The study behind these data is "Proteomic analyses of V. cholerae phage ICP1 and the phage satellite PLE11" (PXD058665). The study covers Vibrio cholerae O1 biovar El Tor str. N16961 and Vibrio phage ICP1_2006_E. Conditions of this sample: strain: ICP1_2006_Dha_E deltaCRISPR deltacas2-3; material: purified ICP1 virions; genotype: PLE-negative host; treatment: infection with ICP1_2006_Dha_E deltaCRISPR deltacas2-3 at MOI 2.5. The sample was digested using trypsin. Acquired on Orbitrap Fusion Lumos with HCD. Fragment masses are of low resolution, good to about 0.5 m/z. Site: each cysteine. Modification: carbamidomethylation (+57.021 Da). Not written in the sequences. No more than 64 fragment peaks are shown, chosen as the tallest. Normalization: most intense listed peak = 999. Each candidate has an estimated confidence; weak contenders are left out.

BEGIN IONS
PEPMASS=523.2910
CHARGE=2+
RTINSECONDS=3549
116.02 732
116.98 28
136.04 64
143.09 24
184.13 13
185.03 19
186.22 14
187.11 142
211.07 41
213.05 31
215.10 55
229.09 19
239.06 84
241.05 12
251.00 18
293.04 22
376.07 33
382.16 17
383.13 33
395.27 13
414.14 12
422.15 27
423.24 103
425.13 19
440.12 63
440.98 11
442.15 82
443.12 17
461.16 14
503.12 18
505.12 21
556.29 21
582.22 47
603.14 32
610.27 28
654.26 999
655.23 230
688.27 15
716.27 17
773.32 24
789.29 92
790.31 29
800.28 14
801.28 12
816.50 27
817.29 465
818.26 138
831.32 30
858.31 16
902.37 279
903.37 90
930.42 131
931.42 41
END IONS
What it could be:
1. TIARPDYIP	99%
PTMs: none; Chemical formula: C48H76N12O14; Explained intensity: 78%; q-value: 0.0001; From protein: Uncharacterized protein ORF85 (ORF85, F1D1A7); Observed mass: 1044.567 Da; Order taken from the database: T1-I2, A3-R4, P5-D6
Peak assignments: y1 +P = 116.02, y2 +I = 229.09, y7 = 831.32, b2 +TI = 215.10, b4 +AR = 442.15, b6 +PD = 654.26, b7 +Y = 817.29, b8 +I = 930.42, y2-H2O = 211.07, a2 = 187.11, a7 = 789.29, a8 = 902.37, Y immonium = 136.04, b4 isotope = 443.12, b6 isotope = 655.23, b7 isotope = 818.26, b8 isotope = 931.42